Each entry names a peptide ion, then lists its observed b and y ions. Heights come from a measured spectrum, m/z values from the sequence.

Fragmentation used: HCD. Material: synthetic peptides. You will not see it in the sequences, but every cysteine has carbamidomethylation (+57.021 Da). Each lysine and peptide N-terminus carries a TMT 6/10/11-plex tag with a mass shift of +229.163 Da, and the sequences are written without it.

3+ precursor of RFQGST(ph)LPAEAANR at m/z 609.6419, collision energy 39
175.12	31	y1
193.64	6	b1²⁺
267.17	2	b2²⁺
289.16	3	y2
331.20	6	b3²⁺
359.71	7	b4²⁺
360.20	7	y3
364.69	19	y7²⁺
386.27	5	b1
403.23	9	b5²⁺
431.24	39	y4
533.34	6	b2
560.28	25	y5
631.32	35	y6
661.40	2	b3
718.42	3	b4
728.37	100	y7
805.45	4	b5
841.45	14	y8

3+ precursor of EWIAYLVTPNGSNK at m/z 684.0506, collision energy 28
376.28	10	y1
423.24	97	y6²⁺
473.76	40	y7²⁺
490.32	10	y2
545.29	2	b2
577.35	6	y3
634.37	16	y4
658.38	8	b3
729.41	33	b4
748.42	12	y5
845.47	100	y6
846.47	34	y13²⁺
892.48	55	b5
946.52	23	y7
1005.56	42	b6
1045.58	4	y8
1104.63	24	b7
1205.68	25	b8

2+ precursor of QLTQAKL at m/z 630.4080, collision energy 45
358.23	100	b1
471.31	45	b2
489.36	25	y2
560.40	18	y3
564.86	5	b6²⁺
572.36	27	b3
688.46	12	y4
700.42	28	b4
771.46	19	b5
789.50	18	y5
902.59	10	y6

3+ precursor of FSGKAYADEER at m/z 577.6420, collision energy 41
175.12	100	y1
304.16	89	y2
377.24	18	b1
433.20	66	y3
439.78	14	b4²⁺
464.27	9	b2
475.30	28	b5²⁺
521.29	4	b3
548.23	5	y4
556.83	22	b6²⁺
592.35	9	b7²⁺
619.27	7	y5
634.33	5	y9²⁺
649.86	61	b8²⁺
677.84	12	y10²⁺
714.38	14	b9²⁺
778.90	10	b10²⁺
782.33	6	y6
853.37	6	y7

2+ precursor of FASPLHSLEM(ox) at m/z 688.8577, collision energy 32
166.05	14	y1
295.10	8	y2
377.24	5	b1
408.18	4	y3
441.76	48	b6²⁺
448.28	5	b2
485.27	84	b7²⁺
495.21	7	y4
535.31	21	b3
541.81	15	b8²⁺
606.33	48	b9²⁺
632.27	9	y5
632.36	1	b4
745.44	100	b5
842.41	2	y7
882.50	27	b6
969.54	9	b7
1082.62	3	b8
1211.66	2	b9